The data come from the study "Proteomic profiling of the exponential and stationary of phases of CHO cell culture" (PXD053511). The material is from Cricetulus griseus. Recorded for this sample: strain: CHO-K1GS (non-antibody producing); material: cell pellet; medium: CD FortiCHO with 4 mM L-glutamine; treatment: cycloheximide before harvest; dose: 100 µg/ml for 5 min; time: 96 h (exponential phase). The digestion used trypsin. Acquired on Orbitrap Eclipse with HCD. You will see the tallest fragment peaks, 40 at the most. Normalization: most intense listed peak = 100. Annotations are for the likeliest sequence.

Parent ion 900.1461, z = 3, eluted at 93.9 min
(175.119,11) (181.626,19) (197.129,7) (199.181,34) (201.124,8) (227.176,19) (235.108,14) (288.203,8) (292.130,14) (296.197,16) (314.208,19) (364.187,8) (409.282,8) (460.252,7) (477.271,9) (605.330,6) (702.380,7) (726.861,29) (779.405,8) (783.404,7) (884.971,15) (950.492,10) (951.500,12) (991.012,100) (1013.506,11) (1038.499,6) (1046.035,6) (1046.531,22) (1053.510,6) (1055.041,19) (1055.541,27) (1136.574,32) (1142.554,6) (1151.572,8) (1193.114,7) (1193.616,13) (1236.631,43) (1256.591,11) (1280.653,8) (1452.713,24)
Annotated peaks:
199.181  a2
201.124  y2-17
227.176  b2
292.130  YQ internal
296.197  b3-18
314.208  b3
364.187  SLY internal
409.282  b4-18
460.252  y5
477.271  ISLY internal
702.380  y7
884.971  y16^2
991.012  y18^2
1046.035  y19-18^2
1046.531  y19-17^2
1055.041  y19^2
1055.541  y19^2 13C
1136.574  y20^2
1193.114  y21^2
1193.616  y21^2 13C
1236.631  y22^2
Proposed peptides:
#1 LISLYQPDLASRPWIQDIEGANAK	0.90
Modified residues: none; Intensity explained: 68%; Cleavages seen: 8 of 23; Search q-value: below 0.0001; Observed mass: 2697.416 Da